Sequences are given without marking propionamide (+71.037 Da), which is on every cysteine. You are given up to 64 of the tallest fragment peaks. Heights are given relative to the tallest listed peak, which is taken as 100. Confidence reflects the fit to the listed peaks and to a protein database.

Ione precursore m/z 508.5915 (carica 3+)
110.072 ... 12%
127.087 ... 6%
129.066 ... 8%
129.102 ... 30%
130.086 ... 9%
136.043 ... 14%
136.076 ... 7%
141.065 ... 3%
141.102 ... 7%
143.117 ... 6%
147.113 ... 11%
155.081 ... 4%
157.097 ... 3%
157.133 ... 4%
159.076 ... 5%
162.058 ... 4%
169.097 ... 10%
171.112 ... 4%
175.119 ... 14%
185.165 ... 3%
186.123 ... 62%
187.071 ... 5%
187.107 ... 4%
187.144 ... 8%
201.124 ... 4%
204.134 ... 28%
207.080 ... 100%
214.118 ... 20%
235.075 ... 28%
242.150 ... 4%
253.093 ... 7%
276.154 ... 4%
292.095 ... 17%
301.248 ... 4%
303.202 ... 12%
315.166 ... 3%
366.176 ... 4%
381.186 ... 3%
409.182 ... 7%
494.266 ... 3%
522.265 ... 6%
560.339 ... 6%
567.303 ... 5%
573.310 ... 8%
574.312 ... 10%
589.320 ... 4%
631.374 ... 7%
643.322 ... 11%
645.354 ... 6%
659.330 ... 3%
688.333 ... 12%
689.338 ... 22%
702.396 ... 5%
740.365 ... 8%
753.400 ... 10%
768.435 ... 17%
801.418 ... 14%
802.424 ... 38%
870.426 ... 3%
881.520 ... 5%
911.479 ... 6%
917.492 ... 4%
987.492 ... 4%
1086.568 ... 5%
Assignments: {"147.11": "y1 +K", "204.13": "y2 +G", "303.20": "y3 +V", "560.34": "y6 +GTV", "631.37": "y7 +A", "768.44": "y8 +H", "881.52": "y9 +I", "567.30": "y11^2+ +DH", "645.35": "y13^2+ +GV", "235.08": "b2 +M[Dioxidation]A", "292.10": "b3 +G", "689.34": "b14^2+", "129.10": "y1-H2O", "130.09": "y1-NH3", "186.12": "y2-H2O", "187.11": "y2-NH3", "136.04": "a1", "207.08": "a2", "129.07": "internal AG", "141.07": "internal GT-H2O", "157.10": "internal GV", "159.08": "internal GT", "201.12": "internal TV", "253.09": "internal DH", "366.18": "internal DHI", "409.18": "internal GVDH", "110.07": "imm H"}
Best hit: M[Dioxidation]AGVDHIHAGTVVGK
Probability: 85%
Mods: dioxidation on M1
Molecular formula: C64H106N20O21S
Calculated monoisotopic mass: 1522.7562 Da
Explained intensity: 61%
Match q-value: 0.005
Precursor neutral mass: 1522.753 Da
Residues the ladder does not order: M1-A2, D5-H6, G10-V12

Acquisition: Recorded for this sample: method: Q Exactive HF. Peptides were generated by digestion with trypsin. The fragmentation method was HCD.